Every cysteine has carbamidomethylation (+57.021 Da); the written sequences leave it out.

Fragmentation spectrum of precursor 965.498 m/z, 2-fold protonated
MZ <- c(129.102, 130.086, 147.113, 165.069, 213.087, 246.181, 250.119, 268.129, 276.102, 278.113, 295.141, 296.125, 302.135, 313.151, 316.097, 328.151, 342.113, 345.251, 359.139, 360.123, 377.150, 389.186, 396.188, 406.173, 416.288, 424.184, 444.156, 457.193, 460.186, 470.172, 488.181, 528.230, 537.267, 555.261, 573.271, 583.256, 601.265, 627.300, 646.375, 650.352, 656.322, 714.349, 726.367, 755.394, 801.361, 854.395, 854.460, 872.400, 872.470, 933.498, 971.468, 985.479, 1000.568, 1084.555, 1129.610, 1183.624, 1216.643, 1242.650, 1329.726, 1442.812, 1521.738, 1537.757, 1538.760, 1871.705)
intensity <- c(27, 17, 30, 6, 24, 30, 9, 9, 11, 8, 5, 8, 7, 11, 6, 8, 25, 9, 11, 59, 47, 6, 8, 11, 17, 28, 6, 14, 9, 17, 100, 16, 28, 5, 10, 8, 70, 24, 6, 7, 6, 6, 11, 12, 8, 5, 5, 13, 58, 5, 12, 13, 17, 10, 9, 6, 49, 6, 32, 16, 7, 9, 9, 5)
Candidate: (+42.01)-EGMQLISEKPETEAVVK [very strong, 99%]
PTMs: acetylation on the N-terminus
Elemental formula: C83H140N20O30S
Monoisotopic mass: 1928.9765 Da
Explained intensity: 64%
Cleavages seen: 12 of 16
From protein: Spectrin beta chain, non-erythrocytic 1 (SPTBN1, Q01082)
Neutral mass: 1928.981 Da
Order not fixed by the main ion series: E1-M3, P10-E11, T12-E13
Fragment assignments:
  147.113 y1
  246.181 y2
  345.251 y3
  416.288 y4
  646.375 y6
  872.470 y8
  1000.568 y9
  1129.610 y10
  1216.643 y11
  1329.726 y12
  1442.812 y13
  360.123 b3
  488.181 b4
  601.265 b5
  714.349 b6
  129.102 y1-H2O
  130.086 y1-NH3
  854.460 y8-H2O
  342.113 b3-H2O
  470.172 b4-H2O
  583.256 b5-H2O
  460.186 a4
  573.271 a5
  302.135 int(TEA)
  328.151 int(PET)
  457.193 int(PETE)
  528.230 int(PETEA)
  627.300 int(PETEAV)

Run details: The sample material stems from Homo sapiens. Sample conditions: clinical group: histologically normal; time: adult; material: frontal cortex; extract: SDS-PAGE gel protein fractionation; method: gel fractionation, LTQ Orbitrap Elite; fraction: 03. Proteolytic enzyme: trypsin. Fragmented by HCD.